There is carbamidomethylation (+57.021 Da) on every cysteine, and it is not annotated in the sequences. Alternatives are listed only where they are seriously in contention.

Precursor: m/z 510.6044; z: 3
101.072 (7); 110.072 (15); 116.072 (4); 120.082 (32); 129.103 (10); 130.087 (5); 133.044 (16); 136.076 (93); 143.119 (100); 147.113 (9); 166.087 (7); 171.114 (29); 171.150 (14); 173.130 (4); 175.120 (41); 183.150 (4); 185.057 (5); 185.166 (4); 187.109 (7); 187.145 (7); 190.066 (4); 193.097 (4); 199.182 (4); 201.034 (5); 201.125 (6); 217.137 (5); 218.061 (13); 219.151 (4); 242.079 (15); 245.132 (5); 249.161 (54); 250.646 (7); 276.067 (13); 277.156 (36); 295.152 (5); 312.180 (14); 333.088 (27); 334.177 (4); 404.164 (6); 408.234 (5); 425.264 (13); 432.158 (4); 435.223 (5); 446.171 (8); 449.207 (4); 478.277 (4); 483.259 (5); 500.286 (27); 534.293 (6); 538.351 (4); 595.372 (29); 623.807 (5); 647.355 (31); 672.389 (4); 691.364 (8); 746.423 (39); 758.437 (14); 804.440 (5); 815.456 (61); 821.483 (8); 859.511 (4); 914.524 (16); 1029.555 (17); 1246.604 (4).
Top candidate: GILGCDVGYGLLHR
ID confidence: near certain, 99%
Monoisotopic mass: 1528.7820 Da; Explained intensity: 57%; Cleavages seen: 11 of 13; Source protein: PDZ GRASP-type domain-containing protein (CAALFM_C103690WA, A0A1D8PD30); Location: 214-227
Peak labels: y_1 175.120, y_2 312.180, y_3 425.264, y_4 538.351, y_5 595.372, y_6 758.437, y_7 815.456, y_7^2 408.234, y_8 914.524, y_9 1029.555, y_11 1246.604, y_11^2 623.807, b_2 171.114, y_2-NH3 295.152, a_2 143.119, int GC-CO 190.066, int GC 218.061, int CD 276.067, int GCD 333.088, int YGL 334.177, int GCDV 432.158, int LGCD 446.171, immonium H 110.072, immonium C(cam) 133.044, immonium Y 136.076

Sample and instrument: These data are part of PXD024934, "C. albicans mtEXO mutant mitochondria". The biological material was derived from Candida albicans. Conditions of this sample: material: isolated mitochondria; extract: FASP trypsin digest. Protease for the digest: trypsin. Recorded with HCD fragmentation (instrument: LTQ Orbitrap Elite).